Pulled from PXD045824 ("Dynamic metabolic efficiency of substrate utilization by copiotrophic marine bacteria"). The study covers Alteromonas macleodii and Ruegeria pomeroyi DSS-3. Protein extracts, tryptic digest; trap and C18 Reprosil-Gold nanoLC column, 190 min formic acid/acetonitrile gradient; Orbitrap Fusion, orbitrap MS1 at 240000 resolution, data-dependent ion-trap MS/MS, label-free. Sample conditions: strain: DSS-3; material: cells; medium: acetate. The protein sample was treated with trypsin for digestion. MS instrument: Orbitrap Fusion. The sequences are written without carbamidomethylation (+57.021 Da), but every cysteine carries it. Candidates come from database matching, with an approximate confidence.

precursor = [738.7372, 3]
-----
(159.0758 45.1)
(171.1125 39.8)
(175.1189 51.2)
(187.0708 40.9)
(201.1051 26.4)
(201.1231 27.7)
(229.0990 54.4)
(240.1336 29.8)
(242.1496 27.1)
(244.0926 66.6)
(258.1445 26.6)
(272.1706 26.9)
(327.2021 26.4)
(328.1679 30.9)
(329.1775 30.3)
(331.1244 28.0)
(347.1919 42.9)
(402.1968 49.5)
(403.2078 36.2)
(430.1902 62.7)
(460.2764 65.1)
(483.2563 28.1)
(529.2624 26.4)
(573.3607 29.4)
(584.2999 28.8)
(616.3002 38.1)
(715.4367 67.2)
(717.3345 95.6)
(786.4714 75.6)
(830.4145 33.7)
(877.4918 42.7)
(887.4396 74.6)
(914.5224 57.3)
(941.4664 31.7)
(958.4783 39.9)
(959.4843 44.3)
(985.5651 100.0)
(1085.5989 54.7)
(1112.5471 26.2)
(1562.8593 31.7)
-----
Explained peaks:
y3 +AEK	347.19
y4 +L	460.28
y5 +I	573.36
y7 +AA	715.44
y8 +A	786.47
y9 +Q	914.52
y10 +A	985.57
b2 +AS	159.08
b4 +DG	331.12
b5 +V	430.19
b6 +V	529.26
b10	887.44
b11 +A	958.48
y2-H2O	258.14
y3-H2O	329.18
b13-H2O	1112.55
a5	402.20
VA internal	171.11
VT internal	201.12
AAAI internal	327.20
b11 iso1	959.48
Shortlist:
1. ASDGVVTVSAAATVAQAAAILAEK, probability 0.99
Modified residues: none; Precursor error: -0.3 ppm; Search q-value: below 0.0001; Source protein: CBS domain protein (SPO2201, Q5LRC8); Neutral mass: 2213.190 Da; Residues whose order the peaks leave open: A1-S2, D3-G4, T7-A10, A12-V14, A22-K24
Probable second peptide in the scan: DAGLGVAVLRPEQALAPMVVAGLGQEMPR, 4+, precursor 737.15. Ions: y1 175.12, b2 187.07, b3 244.09, y2 272.17, b7 584.30, y6 717.33, y7 830.41